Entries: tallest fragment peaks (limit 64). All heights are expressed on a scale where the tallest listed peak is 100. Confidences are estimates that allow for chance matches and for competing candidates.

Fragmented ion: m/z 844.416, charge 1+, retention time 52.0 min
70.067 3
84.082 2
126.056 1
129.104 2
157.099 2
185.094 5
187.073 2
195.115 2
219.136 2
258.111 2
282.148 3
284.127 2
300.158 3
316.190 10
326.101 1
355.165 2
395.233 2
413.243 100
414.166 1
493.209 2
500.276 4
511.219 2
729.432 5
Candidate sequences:
1. GEASSPPSL - 0.75
2. EQSSPPLS - 0.15
3. TDAGSPPLS - 0.05
Ion assignments for the first candidate:
y4 413.24
y3 316.19
internal-SP 185.09
y5 500.28
imm P 70.07
internal-SPP 282.15
y4-H2O 395.23
b3 258.11
internal-PP 195.12
b2 187.07
y2 219.14
internal-SP-CO 157.10
b6-H2O 511.22
b5-H2O 414.17

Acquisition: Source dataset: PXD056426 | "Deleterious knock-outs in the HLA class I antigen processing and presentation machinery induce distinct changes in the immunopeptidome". Sample species: Homo sapiens. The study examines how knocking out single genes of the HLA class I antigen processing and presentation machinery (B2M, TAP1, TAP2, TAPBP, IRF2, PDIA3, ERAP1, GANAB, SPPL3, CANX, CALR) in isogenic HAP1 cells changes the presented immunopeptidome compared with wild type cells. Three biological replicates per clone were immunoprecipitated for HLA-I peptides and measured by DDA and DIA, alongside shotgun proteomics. Experimental condition: strain: HAP1; material: cultured cells; extract: HLA class I immunopeptides (W6/32 immunoprecipitation). Undigested sample; no protease applied. Fragmentation was carried out by HCD, with Q Exactive HF as the instrument.